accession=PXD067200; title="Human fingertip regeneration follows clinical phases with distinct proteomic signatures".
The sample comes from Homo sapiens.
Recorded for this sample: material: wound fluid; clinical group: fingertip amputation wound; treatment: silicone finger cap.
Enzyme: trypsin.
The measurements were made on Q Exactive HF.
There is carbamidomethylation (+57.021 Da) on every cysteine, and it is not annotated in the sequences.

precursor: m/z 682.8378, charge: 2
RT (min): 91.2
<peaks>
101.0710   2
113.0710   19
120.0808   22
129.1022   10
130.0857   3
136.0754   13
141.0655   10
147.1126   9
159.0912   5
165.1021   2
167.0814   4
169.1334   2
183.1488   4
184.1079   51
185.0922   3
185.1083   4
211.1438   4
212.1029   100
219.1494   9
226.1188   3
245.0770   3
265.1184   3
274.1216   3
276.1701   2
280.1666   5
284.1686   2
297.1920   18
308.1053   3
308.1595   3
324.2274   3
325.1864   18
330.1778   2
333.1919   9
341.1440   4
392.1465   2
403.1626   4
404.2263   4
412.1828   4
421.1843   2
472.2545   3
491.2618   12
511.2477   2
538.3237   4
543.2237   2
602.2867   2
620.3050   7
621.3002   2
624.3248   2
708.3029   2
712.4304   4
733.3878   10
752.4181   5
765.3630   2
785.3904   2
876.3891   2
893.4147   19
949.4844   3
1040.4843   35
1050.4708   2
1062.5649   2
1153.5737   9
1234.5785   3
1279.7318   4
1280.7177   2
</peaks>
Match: (+26)-NALFCLESAWK (85%)
Calculated monoisotopic mass: 1363.6595 Da | Precursor mass error: +1.2 ppm | Explained intensity: 76% | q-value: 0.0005 | From protein: Alpha-2-macroglobulin (A2M, P01023) | Protein's organism: Homo sapiens | Residues whose order the peaks leave open: none
Assigned peaks:
<peaks>
101.0710   2 unknown
113.0710   19 a1
120.0808   22 immonium F
129.1022   10 y1-H2O
130.0857   3 y1-NH3
136.0754   13 unknown
141.0655   10 b1
147.1126   9 y1
159.0912   5 immonium W
165.1021   2 unknown
167.0814   4 unknown
169.1334   2 unknown
183.1488   4 unknown
184.1079   51 a2
185.0922   3 unknown
185.1083   4 unknown
211.1438   4 unknown
212.1029   100 b2
219.1494   9 unknown
226.1188   3 unknown
245.0770   3 unknown
265.1184   3 unknown
274.1216   3 int. CL
276.1701   2 unknown
280.1666   5 unknown
284.1686   2 unknown
297.1920   18 a3
308.1053   3 int. FC
308.1595   3 b3-NH3
324.2274   3 unknown
325.1864   18 b3
330.1778   2 unknown
333.1919   9 y2
341.1440   4 unknown
392.1465   2 unknown
403.1626   4 int. CLE
404.2263   4 y3
412.1828   4 unknown
421.1843   2 unknown
472.2545   3 b4
491.2618   12 y4
511.2477   2 unknown
538.3237   4 unknown
543.2237   2 unknown
602.2867   2 y5-H2O
620.3050   7 y5
621.3002   2 unknown
624.3248   2 unknown
708.3029   2 unknown
712.4304   4 unknown
733.3878   10 y6
752.4181   5 unknown
765.3630   2 unknown
785.3904   2 unknown
876.3891   2 y7-NH3
893.4147   19 y7
949.4844   3 unknown
1040.4843   35 y8
1050.4708   2 unknown
1062.5649   2 unknown
1153.5737   9 y9
1234.5785   3 unknown
1279.7318   4 unknown
1280.7177   2 unknown
</peaks>